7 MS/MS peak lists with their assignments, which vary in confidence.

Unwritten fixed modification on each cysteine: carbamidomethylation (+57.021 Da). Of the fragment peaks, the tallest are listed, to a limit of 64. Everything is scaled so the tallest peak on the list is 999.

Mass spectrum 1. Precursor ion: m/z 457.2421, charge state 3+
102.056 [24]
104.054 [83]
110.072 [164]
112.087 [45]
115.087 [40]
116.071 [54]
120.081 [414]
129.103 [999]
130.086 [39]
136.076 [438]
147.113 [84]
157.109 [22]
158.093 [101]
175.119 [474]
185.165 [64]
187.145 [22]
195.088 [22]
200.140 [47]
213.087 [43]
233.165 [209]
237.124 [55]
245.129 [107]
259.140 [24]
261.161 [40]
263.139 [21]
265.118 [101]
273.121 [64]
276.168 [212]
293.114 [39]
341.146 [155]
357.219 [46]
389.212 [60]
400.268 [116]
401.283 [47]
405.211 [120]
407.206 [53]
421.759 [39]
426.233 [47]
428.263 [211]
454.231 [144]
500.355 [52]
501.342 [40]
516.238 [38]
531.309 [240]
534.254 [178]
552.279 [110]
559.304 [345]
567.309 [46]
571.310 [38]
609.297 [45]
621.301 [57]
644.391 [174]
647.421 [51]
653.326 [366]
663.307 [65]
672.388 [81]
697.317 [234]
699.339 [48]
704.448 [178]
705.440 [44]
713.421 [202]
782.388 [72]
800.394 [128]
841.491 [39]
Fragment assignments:
y1: 175.119
imm Y: 136.076
b5: 559.304
a5: 531.309
y5: 697.317
y2: 276.168
b4: 428.263
y4: 534.254
a6: 644.391
y3: 405.211
a4: 400.268
y1-NH3: 158.093
imm M: 104.054
b6: 672.388
imm R-NH3: 112.087
y4-H2O: 516.238
imm E: 102.056
y2-NH3: 259.140
y1-H2O: 157.109
Possible identities:
- RISAMIYEETR selected as M+1, probability 90%
Share of listed intensity explained: 40%; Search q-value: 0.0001; From protein: Histone H4 (hH4-1, P04914)

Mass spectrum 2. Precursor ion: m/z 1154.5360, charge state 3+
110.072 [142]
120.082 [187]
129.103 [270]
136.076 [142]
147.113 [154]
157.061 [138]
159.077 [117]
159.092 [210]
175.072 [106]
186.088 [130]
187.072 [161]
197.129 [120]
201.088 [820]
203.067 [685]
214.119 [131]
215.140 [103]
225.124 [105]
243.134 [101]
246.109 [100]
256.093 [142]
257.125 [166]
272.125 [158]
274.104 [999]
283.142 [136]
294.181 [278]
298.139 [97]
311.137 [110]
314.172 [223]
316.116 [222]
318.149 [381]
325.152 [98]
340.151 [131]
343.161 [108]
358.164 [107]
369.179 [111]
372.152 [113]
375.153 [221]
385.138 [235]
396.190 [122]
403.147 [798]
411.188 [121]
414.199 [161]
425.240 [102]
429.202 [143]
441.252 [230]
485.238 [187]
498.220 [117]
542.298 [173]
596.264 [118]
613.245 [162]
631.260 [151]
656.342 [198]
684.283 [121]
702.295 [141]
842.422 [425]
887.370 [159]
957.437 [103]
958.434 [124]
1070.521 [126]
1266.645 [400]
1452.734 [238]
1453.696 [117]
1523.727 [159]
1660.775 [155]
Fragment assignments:
b3: 274.104
int AE: 201.088
b4: 403.147
b2: 203.067
y6: 842.422
y10: 1266.645
y2: 294.181
y1-H2O: 129.103
y12: 1452.734
b4-H2O: 385.138
y3: 441.252
int AEL: 314.172
int DAE: 316.116
a4: 375.153
imm W: 159.092
y5: 656.342
imm F: 120.082
y4: 542.298
int ANA: 257.125
b6-H2O: 613.245
int DA: 187.072
int LDAN: 414.199
b9: 887.370
int AAE: 272.125
y1: 147.113
b6: 631.260
int DAEL: 429.202
b3-H2O: 256.093
imm H: 110.072
b7: 702.295
int AAA: 214.119
int ELD-H2O: 340.151
int AN: 186.088
y8: 1070.521
y7 13C: 958.434
int TFF: 396.190
b7-H2O: 684.283
int PV: 197.129
int SA: 159.077
b5-H2O: 498.220
int DANA: 372.152
int AAEA: 343.161
int ELD: 358.164
a2: 175.072
int EL-H2O: 225.124
int EL-CO: 215.140
y7: 957.437
int PVLD: 425.240
int EL: 243.134
a3: 246.109
Possible identities:
- SDAELDANAAEAAAAAQSAAHAGEPVLDWNTFFK selected as M+2, probability 60%
- SDAELDANAAEAAAAAQ(+0.98)SAAHAGEPVLDWNTFFK selected as M+1, probability 30%
- SDAELDAN(+0.98)AAEAAAAAQSAAHAGEPVLDWNTFFK selected as M+1, probability 5%
From protein: Presequence translocated-associated motor subunit pam17, mitochondrial (pam17, Q7SEE1)

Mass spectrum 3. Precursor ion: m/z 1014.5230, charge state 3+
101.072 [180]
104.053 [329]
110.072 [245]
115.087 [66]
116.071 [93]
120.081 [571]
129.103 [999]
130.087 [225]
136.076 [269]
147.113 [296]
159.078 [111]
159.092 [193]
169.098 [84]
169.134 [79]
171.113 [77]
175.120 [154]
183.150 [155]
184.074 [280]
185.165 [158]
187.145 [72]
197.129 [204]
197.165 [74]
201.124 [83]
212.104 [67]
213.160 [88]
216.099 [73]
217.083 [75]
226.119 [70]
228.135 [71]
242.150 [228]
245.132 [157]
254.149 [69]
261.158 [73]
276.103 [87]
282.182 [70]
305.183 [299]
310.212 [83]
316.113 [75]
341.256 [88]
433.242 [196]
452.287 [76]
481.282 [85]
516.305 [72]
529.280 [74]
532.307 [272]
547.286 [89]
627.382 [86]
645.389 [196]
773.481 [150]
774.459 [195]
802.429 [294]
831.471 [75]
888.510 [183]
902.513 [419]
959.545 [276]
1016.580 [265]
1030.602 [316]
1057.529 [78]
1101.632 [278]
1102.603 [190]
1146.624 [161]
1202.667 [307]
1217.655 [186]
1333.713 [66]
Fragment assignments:
y1-H2O: 129.103
imm F: 120.081
b9: 902.513
imm M: 104.053
y10: 1030.602
y12: 1202.667
y3: 305.183
y1: 147.113
y11: 1101.632
y9: 959.545
y5: 532.307
int LQ: 242.150
y1-NH3: 130.087
y6: 645.389
y4: 433.242
b7: 774.459
b12: 1217.655
y8: 888.510
imm Q: 101.072
b11: 1146.624
int VL-CO: 185.165
int LM: 245.132
y7: 773.481
int SA: 159.078
int VL: 213.160
b3: 341.256
b6: 627.382
y2-NH3: 201.124
b4-NH3: 452.287
b8: 831.471
int SE: 217.083
int EAD: 316.113
int QS: 216.099
int VQ: 228.135
y13: 1333.713
Possible identities:
- KVLQSAFGALMASSEADMTAAADKLVQSAK selected as M+2, probability 99%
Share of listed intensity explained: 67%; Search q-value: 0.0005; From protein: Mannose-6-phosphate isomerase (103E1.170, Q870Y1)

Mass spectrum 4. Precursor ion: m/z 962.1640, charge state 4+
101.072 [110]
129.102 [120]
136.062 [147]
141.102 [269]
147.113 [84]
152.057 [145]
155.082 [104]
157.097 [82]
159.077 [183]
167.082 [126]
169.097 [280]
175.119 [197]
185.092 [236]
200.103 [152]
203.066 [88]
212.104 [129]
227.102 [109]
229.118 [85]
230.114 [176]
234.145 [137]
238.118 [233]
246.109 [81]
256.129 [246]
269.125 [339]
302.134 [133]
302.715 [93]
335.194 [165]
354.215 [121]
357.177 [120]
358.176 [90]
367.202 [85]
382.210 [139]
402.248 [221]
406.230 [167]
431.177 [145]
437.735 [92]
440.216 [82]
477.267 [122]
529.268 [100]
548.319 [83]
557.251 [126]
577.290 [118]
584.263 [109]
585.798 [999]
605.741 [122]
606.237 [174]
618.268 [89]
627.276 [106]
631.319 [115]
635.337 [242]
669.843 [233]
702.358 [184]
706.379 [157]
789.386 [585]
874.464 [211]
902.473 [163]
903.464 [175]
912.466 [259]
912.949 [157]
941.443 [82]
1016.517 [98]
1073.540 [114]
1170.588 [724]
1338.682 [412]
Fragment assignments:
y7: 635.337
y10: 874.464
y4: 406.230
y3: 335.194
y8: 706.379
b4: 431.177
y2: 234.145
b3: 302.134
y5: 477.267
y1-H2O: 129.102
imm Q: 101.072
y10++: 437.735
b2: 203.066
y1: 147.113
Possible identities:
- SDVEM(+15.99)ADASAAQT(+79.97)PAPESAAQTQQTDDASPAASAAATSK selected as M+1, probability 30%
- SDVEM(+15.99)ADASAAQTPAPESAAQTQQTDDAS(+79.97)PAASAAATSK selected as M+1, probability 25%
- SDVEM(+15.99)ADAS(+79.97)AAQTPAPESAAQTQQTDDASPAASAAATSK selected as M+1, probability 25%

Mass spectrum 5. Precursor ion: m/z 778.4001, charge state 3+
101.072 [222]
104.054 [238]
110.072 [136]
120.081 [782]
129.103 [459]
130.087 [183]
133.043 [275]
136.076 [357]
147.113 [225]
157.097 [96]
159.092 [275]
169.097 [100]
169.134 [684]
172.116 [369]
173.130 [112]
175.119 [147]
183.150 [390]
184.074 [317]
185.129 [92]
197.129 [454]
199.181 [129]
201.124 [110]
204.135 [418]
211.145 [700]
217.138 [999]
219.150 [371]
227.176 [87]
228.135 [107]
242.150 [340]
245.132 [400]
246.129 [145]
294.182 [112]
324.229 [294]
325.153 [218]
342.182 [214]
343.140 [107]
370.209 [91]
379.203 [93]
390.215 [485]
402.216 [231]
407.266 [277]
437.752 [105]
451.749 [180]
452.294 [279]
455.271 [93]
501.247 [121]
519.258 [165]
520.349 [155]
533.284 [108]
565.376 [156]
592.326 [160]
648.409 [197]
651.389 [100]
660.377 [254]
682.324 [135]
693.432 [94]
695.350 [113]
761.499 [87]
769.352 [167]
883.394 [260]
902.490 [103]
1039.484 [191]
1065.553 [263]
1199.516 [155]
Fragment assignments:
a2: 217.138
y3: 390.215
y1-H2O: 129.103
y2: 204.135
b2: 245.132
imm Y: 136.076
int PLI: 324.229
int LPVP: 407.266
imm C(cam): 133.043
imm W: 159.092
y7: 883.394
imm M: 104.054
y1: 147.113
imm Q: 101.072
b3: 342.182
int PVPLIQ: 648.409
y9: 1039.484
y1-NH3: 130.087
y6: 769.352
y4: 519.258
int PVPLI: 520.349
y10: 1199.516
y5: 682.324
y4-H2O: 501.247
int PVP: 294.182
b6: 651.389
int PLIQLQ: 693.432
int QLQ: 370.209
Possible identities:
- MLPVPLIQLQCGVNSYEWGK selected as M+1, probability 95%
Share of listed intensity explained: 47%; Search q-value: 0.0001; From protein: Mannose-6-phosphate isomerase (103E1.170, Q870Y1)

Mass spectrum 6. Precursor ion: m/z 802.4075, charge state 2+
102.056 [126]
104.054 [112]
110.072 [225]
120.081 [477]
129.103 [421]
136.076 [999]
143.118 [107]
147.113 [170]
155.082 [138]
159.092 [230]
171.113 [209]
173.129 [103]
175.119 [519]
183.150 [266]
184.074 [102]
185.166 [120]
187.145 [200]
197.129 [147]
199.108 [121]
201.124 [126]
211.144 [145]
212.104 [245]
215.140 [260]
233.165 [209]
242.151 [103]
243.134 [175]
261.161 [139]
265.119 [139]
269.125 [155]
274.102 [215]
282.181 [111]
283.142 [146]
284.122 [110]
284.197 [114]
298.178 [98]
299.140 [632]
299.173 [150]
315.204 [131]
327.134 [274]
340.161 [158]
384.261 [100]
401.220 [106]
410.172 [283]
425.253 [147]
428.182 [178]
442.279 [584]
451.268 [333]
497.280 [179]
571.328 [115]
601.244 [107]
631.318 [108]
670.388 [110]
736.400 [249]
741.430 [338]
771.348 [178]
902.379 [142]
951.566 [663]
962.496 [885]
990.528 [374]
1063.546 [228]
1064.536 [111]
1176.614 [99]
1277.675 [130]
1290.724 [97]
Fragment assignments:
imm Y: 136.076
y8: 962.496
a2: 299.140
y1: 175.119
y3: 451.268
b3-H2O: 410.172
b2: 327.134
y6: 736.400
y9: 1063.546
b3: 428.182
y11: 1277.675
imm E: 102.056
int PEG: 284.122
Possible identities:
- YYTLTPEGLDYLR, probability 99%
Share of listed intensity explained: 34%; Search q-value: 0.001; From protein: Plectin/eS10 N-terminal domain-containing protein (NCU06743, F5HE85)

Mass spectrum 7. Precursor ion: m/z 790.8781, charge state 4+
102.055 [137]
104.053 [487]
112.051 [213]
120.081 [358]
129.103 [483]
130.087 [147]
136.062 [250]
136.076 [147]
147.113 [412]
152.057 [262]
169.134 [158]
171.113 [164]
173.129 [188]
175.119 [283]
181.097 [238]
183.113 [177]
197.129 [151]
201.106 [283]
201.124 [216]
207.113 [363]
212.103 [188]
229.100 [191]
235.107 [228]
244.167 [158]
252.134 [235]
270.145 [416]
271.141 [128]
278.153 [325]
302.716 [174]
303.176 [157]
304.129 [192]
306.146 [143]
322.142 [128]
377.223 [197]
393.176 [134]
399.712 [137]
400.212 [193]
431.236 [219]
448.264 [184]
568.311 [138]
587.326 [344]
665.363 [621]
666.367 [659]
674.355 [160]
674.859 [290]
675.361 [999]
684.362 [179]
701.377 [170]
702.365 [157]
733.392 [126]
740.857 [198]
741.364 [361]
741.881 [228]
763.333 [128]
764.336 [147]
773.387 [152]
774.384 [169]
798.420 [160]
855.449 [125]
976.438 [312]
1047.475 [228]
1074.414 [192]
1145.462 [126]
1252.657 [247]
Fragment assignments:
y6: 587.326
y1: 175.119
y4: 431.236
y8++ 13C: 400.212
y7: 701.377
b2: 171.113
y8: 798.420
y3: 303.176
y8++: 399.712
y9: 855.449
Possible identities:
- LGVNGVTS(+79.97)PNGSNSNLRPSSSPTGPNGVQAGR selected as M+2, probability 20%
- LGVN(+0.98)GVTSPNGS(+79.97)NSNLRPSSSPTGPNGVQAGR selected as M+1, probability 20%
- LGVNGVTSPN(+0.98)GS(+79.97)NSNLRPSSSPTGPNGVQAGR selected as M+1, probability 15%
- LGVNGVTSPNGSNSNLRPSSS(+79.97)PTGPNGVQAGR selected as M+2, probability 10%

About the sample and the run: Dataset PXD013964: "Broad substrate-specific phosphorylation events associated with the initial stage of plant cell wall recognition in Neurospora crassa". The specimen is from Neurospora crassa. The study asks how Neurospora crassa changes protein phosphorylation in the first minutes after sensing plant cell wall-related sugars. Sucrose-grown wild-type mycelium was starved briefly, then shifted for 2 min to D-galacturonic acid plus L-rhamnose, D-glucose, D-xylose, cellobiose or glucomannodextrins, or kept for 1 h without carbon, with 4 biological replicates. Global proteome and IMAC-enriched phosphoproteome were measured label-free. Protein digestion was performed with trypsin. Spectra were acquired on Q Exactive.